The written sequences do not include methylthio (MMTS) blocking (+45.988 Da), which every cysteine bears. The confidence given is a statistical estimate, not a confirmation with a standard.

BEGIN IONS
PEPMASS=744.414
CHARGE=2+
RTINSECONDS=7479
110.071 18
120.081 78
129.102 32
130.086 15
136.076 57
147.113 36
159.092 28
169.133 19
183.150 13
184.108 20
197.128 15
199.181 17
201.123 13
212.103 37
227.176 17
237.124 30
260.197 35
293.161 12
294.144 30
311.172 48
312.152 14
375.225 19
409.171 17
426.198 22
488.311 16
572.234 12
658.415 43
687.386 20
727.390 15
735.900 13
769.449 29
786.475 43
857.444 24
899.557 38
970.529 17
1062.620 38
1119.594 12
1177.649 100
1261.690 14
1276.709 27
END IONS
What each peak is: 147.113 [y1 +K] | 260.197 [y2 +L] | 375.225 [y3 +D] | 488.311 [y4 +L] | 658.415 [y6 +GL] | 786.475 [y7 +Q] | 899.557 [y8 +I] | 1062.620 [y9 +Y] | 1177.649 [y10 +D] | 1276.709 [y11 +V] | 687.386 [y12²⁺ +P] | 212.103 [b2 +NP] | 311.172 [b3 +V] | 426.198 [b4 +D] | 129.102 [y1-H2O] | 130.086 [y1-NH3] | 769.449 [y7-NH3] | 293.161 [b3-H2O] | 294.144 [b3-NH3] | 409.171 [b4-NH3] | 572.234 [b5-NH3] | 184.108 [a2] | 735.900 [p-NH3²⁺] | 169.133 [int PV-CO] | 197.128 [int PV] | 199.181 [int LL-CO] | 227.176 [int LL] | 136.076 [immonium Y]
Top candidate: NPVDYIQGLLDLK - secure, 99%
Modifications: none | Monoisotopic mass: 1486.8031 Da | Intensity explained: 75% | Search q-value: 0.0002 | Neutral mass: 1486.813 Da

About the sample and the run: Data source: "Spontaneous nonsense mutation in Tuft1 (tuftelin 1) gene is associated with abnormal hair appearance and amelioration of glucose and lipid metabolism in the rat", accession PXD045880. The analysed material came from Rattus norvegicus. Sample details: strain: BXH6 recombinant inbred; material: liver; genotype: Tuft1 nonsense mutant. Protein digestion was performed with trypsin. Fragmentation: HCD; instrument: Orbitrap Exploris 480.